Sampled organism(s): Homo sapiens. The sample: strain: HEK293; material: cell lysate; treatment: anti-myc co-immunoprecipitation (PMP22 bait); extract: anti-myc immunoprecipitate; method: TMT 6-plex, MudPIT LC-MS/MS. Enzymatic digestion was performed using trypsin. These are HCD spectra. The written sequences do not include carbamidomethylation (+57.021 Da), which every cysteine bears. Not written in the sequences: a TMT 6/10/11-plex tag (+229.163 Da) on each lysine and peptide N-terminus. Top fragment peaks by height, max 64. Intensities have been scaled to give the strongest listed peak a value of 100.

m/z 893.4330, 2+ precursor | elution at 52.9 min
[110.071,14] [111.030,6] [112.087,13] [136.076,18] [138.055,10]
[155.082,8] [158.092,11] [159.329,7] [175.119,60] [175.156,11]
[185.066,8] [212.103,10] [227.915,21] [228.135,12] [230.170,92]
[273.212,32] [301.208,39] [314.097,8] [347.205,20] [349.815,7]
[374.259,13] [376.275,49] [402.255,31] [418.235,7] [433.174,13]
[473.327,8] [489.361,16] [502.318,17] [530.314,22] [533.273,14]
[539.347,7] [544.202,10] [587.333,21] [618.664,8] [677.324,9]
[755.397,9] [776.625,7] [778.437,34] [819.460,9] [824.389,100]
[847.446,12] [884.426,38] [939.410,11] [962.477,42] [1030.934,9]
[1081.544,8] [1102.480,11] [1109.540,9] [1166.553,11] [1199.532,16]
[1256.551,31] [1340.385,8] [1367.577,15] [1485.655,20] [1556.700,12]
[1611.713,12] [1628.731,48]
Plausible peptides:
#1 ATQGPYDFGSGETAR, probability 0.99
Modified residues: only the fixed ones; Formula: C74[13C]4H117N20[15N]O27; Theoretical neutral mass: 1784.8532 Da; Error: -1.0 ppm; Bond coverage: 12 of 14; Protein match: Atypical kinase COQ8B, mitochondrial (COQ8B, Q96D53); Measured neutral mass: 1784.851 Da; Order not fixed by the main ion series: G11-E12, T13-A14
Annotation: 112.087 -> immonium R-NH3 | 136.076 -> immonium Y | 155.082 -> internal GP | 158.092 -> y1-NH3 | 175.119 -> y1 | 230.170 -> whole tag | 273.212 -> a1 | 301.208 -> b1 | 347.205 -> y3 | 374.259 -> a2 | 402.255 -> b2 | 433.174 -> internal GPYD | 502.318 -> a3 | 530.314 -> b3 | 533.273 -> y5 | 587.333 -> b4 | 677.324 -> y7 | 819.460 -> a6 | 824.389 -> y8 | 847.446 -> b6 | 884.426 -> precursor-H2O++ | 939.410 -> y9 | 962.477 -> b7 | 1081.544 -> a8 | 1102.480 -> y10 | 1109.540 -> b8 | 1166.553 -> b9 | 1199.532 -> y11 | 1256.551 -> y12 | 1367.577 -> y13-NH3 | 1485.655 -> y14